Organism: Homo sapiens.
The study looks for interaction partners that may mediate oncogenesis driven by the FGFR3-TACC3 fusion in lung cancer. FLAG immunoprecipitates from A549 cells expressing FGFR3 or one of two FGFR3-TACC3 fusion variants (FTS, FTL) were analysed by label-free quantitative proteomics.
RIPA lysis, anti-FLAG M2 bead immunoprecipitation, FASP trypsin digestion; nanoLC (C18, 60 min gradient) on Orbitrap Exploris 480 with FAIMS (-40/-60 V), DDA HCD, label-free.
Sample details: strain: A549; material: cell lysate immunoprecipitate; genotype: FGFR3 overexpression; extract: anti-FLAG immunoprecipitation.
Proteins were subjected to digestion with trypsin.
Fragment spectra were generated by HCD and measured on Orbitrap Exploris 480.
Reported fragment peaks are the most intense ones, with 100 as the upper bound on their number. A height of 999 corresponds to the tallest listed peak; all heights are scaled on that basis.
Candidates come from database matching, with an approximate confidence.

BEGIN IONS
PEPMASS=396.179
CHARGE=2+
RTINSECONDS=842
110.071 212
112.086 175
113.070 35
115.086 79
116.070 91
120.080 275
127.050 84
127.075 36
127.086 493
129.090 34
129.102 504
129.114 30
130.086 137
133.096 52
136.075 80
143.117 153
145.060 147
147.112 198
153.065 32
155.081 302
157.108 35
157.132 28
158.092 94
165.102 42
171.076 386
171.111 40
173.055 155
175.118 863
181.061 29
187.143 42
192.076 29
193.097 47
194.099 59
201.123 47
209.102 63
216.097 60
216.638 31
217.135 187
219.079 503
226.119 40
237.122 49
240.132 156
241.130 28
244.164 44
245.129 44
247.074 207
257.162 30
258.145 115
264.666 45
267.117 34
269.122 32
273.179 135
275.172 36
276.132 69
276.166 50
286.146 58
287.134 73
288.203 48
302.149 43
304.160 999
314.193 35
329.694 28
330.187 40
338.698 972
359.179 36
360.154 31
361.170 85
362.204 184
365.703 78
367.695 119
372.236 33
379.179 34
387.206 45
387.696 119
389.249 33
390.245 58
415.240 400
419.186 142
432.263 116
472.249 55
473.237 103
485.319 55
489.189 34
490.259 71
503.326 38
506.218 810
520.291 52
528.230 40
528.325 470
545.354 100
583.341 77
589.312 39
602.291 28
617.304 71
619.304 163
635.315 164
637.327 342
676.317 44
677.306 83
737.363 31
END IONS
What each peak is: 175.12: y1; 304.16: y2; 419.19: y3; 506.22: y4; 619.30: y5; 676.32: y6; 173.06: b2; 157.11: y1-H2O; 158.09: y1-NH3; 287.13: y2-NH3; 489.19: y4-NH3; 145.06: a2; 258.15: a3; 112.09: imm. R-NH3; 129.11: imm. R
First choice: DGLSDER - near certain
Modifications: none
Chemical formula: C30H50N10O15
Theoretical neutral mass: 790.3457 Da
Share of listed intensity explained: 28%
Bonds covered: 6 of 6
From protein: Ribosomal RNA processing protein 1 homolog B (RRP1B, Q14684)
Location: 275-281
Observed mass: 790.343 Da
Order taken from the database: none